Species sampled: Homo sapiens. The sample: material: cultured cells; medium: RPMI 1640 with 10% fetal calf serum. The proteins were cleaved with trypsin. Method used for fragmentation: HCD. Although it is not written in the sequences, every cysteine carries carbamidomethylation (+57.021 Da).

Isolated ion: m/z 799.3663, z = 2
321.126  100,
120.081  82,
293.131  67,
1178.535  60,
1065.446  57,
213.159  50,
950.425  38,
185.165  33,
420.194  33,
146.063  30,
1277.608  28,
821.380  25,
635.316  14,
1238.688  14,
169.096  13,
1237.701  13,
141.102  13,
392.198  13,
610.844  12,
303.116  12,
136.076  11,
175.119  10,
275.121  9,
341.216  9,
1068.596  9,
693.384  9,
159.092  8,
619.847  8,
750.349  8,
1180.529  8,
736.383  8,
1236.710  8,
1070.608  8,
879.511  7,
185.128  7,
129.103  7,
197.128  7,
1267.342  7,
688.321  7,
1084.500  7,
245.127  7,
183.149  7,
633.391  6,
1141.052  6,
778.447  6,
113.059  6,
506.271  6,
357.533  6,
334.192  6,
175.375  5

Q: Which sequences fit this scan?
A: (ac)-MFVLDEADEMLSR, probability 99%

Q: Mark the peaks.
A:
  175.12 y1
  506.27 y4
  635.32 y5
  750.35 y6
  821.38 y7
  950.43 y8
  1065.45 y9
  1178.54 y10
  1277.61 y11
  321.13 b2
  420.19 b3
  245.13 y2-NH3
  303.12 b2-H2O
  146.06 a1
  293.13 a2
  392.20 a3
  185.17 int. VL-CO
  213.16 int. VL
  120.08 Imm-F

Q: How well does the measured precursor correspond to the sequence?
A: The m/z calculates to 799.3655, so the error is +1.0 ppm.

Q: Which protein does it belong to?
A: Eukaryotic initiation factor 4A-I (EIF4A1, P60842), residues 178 to 190 (other genes whose proteins hold it: 1).

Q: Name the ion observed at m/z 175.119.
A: m/z 175.119 is assigned as y1, that is, the last residue (R), charge 1+.